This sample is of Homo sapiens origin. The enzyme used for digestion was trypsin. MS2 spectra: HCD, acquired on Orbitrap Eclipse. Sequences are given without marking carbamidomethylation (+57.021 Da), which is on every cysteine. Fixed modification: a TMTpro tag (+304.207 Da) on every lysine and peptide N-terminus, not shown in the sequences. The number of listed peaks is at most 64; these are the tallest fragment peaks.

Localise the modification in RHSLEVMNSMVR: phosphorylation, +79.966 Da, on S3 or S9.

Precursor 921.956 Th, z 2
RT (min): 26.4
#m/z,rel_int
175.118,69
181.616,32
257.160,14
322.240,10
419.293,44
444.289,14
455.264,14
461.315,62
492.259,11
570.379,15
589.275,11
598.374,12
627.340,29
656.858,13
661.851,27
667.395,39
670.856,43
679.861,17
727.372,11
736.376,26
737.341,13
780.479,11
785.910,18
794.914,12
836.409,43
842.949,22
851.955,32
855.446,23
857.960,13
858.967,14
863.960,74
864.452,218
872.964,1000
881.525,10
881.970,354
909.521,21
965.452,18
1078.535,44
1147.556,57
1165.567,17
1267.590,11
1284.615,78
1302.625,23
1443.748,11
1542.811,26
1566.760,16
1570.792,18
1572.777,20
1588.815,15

There is a fit between y7 at 836.409, y8 at 965.452 and y9 at 1078.535 and S3, and none between y7 at 836.409, y8 at 965.452 and y9 at 1078.535 and S9. Site = S3; peptide = RHS[Phospho]LEVMNSMVR.

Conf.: secure
Ions assigned: 175.118 = y1 | 257.160 = y2-NH3 | 461.315 = b1 | 492.259 = y4 | 570.379 = a2 | 589.275 = y5-NH3 | 598.374 = b2 | 627.340 = b8-H3PO4²⁺ | 667.395 = b3-H3PO4 | 670.856 = b9-H3PO4²⁺ | 736.376 = b10-H3PO4²⁺ | 737.341 = y6 | 780.479 = b4-H3PO4 | 785.910 = b11-H3PO4²⁺ | 836.409 = y7 | 872.964 = parent-H3PO4²⁺ | 909.521 = b5-H3PO4 | 965.452 = y8 | 1078.535 = y9 | 1147.556 = y10-H3PO4 | 1284.615 = y11-H3PO4